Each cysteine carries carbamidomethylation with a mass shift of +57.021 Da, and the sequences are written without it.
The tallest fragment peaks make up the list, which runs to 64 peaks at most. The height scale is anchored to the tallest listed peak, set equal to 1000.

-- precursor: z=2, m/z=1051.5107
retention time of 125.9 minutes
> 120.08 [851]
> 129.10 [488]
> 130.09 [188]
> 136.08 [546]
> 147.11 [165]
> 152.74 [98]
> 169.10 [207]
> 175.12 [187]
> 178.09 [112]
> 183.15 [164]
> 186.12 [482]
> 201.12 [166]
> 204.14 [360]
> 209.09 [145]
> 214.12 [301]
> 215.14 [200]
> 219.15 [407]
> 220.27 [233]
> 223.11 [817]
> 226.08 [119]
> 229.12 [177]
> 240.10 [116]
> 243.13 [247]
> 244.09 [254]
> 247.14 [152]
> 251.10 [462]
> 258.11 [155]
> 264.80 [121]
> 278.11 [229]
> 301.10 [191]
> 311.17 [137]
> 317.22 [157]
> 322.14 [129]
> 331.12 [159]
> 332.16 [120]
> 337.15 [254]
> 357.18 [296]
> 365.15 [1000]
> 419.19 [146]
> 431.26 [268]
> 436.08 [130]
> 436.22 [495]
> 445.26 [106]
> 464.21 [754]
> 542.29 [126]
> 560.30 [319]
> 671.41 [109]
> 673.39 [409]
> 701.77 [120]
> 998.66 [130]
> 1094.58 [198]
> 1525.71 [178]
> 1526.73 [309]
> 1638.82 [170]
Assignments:
147.11: y1 +K
204.14: y2 +G
317.22: y3 +I
431.26: y4 +N
560.30: y5 +E
673.39: y6 +L
1525.71: y13
1638.82: y14 +I
251.10: b2 +SY
365.15: b3 +N
464.21: b4 +V
129.10: y1-18
130.09: y1-17
186.12: y2-18
542.29: y5-18
223.11: a2
337.15: a3
436.22: a4
214.12: internal-NV
215.14: internal-EI-28
226.08: internal-NE-18
243.13: internal-EI
244.09: internal-NE
278.11: internal-YN
357.18: internal-NEI
136.08: immonium Y
Best hit: SYNVIYSDMNEILENIGK
Estimated probability: 0.99
Alternative assignments: none
Chemical formula: C92H144N22O32S
Theoretical neutral mass: 2101.0038 Da
Precursor mass error: +1.5 ppm
Intensity explained: 64%
Backbone bonds with an ion: 10 of 17
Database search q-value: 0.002
Order not shown by the fragments: S1-Y2, Y6-I12

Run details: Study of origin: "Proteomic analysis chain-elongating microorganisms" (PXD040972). Recorded for this sample: organism: Clostridium kluyveri-dominated enrichment culture; material: cell pellet; medium: mineral medium. The sample was digested using trypsin. Instrument and fragmentation method: Q Exactive, HCD.